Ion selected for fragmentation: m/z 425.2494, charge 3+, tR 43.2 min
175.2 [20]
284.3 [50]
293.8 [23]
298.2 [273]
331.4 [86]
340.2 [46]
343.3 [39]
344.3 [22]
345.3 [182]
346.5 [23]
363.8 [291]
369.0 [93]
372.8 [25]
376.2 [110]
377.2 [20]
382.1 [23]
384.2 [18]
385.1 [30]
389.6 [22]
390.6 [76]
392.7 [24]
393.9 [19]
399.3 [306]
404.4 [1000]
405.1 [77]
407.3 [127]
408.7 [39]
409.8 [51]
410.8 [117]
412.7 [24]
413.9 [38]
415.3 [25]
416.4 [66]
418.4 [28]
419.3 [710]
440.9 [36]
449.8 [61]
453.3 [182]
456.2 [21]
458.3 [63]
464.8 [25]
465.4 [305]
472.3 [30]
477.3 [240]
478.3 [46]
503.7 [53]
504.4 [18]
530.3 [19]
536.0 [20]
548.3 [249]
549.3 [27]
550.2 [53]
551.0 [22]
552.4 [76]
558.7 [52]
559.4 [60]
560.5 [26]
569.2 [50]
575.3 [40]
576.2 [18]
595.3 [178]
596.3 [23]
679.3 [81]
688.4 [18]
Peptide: (+229.16)-DIHMATK(+229.16) 99%
Calculated mass: 1272.7266 Da | Precursor error: -0.2 ppm | Matched intensity: 53% | Bond coverage: 6 of 6 | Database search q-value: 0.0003 | Protein: Bridge-like lipid transfer protein family member 1 (Bltp1, A2AAE1) | Protein positions: 3305-3311 | Protein's organism: Mus musculus | Measured neutral mass: 1272.726 Da | Order taken from the database: none
Fragment matches:
- 298.2: b_3++
- 331.4: y_4-H2O++
- 340.2: y_4++
- 345.3: b_1
- 363.8: b_4++
- 376.2: y_1
- 377.2: y_1 isotope
- 399.3: b_5++
- 408.7: y_5++
- 419.3: precursor-H2O+++
- 458.3: b_2
- 465.4: y_6++
- 477.3: y_2
- 478.3: y_2 isotope
- 548.3: y_3
- 549.3: y_3 isotope
- 595.3: b_3
- 596.3: b_3 isotope
- 679.3: y_4

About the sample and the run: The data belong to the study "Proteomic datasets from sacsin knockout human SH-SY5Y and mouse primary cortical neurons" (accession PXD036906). Sample organism: Mus musculus. The digesting enzyme was trypsin. Fragmented using CID. Fragment tolerance: 0.5 m/z.